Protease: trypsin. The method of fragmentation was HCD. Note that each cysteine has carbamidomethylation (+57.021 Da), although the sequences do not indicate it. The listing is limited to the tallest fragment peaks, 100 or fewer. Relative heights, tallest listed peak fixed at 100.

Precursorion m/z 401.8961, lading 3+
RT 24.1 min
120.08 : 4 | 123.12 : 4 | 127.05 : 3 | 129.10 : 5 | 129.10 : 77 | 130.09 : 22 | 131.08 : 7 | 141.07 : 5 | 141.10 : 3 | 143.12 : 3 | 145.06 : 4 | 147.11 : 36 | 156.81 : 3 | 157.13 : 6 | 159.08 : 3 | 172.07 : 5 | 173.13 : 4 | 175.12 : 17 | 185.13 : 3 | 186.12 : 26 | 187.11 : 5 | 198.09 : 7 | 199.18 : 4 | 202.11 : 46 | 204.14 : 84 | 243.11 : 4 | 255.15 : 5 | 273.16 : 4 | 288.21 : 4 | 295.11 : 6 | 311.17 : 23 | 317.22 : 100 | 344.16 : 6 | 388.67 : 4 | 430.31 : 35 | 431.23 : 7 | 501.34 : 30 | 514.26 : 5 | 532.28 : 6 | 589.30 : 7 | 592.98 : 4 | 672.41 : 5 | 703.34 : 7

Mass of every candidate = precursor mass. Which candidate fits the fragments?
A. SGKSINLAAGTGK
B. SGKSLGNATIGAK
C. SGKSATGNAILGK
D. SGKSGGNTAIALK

C, which is SGKSATGNAILGK.

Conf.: high, 99%
Ions assigned: b2-H2O+ = 127.05 | y1-H2O+ = 129.10 | y1-NH3+ = 130.09 | SA-CO internal = 131.08 | SA-H2O internal = 141.07 | b2+ = 145.06 | y1+ = 147.11 | AI-CO internal = 157.13 | SA internal = 159.08 | GN internal = 172.07 | AI internal = 185.13 | y2-H2O+ = 186.12 | y2-NH3+ = 187.11 | y2+ = 204.14 | GNA internal = 243.11 | b3-H2O+ = 255.15 | b3+ = 273.16 | y3+ = 317.22 | ATGN internal = 344.16 | y4+ = 430.31 | b5+ = 431.23 | y5+ = 501.34 | b6-H2O+ = 514.26 | b6+ = 532.28 | b7+ = 589.30 | y7+ = 672.41 | b8+ = 703.34